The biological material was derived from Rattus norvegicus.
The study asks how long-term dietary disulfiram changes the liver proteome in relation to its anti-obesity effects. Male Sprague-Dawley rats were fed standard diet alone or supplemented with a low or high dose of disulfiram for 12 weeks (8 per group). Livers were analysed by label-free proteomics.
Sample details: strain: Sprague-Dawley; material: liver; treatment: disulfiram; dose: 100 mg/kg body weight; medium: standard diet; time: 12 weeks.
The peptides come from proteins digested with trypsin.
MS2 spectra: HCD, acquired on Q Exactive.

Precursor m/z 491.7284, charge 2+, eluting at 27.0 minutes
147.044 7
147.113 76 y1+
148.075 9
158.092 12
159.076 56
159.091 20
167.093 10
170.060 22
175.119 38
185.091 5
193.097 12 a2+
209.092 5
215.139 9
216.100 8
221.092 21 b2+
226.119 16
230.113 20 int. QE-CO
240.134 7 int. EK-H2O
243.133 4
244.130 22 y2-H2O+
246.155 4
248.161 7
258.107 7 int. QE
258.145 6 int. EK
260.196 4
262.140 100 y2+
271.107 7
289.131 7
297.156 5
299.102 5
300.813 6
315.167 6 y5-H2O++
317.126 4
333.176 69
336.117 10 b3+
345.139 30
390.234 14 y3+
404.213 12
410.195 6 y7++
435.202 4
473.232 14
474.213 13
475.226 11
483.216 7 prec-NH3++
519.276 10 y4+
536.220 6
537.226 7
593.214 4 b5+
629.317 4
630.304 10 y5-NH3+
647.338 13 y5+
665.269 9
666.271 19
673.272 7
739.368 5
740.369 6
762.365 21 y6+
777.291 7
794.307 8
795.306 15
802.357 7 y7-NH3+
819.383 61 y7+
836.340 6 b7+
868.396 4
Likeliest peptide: YGDQEKDK (0.99)
PTMs: none; Molecular formula: C41H63N11O17; Calculated monoisotopic mass: 981.4403 Da; Intensity explained: 46%; Taxon: Rattus norvegicus; Measured neutral mass: 981.442 Da; Cleavage: one end was not made by the enzyme; Residues whose order the peaks leave open: none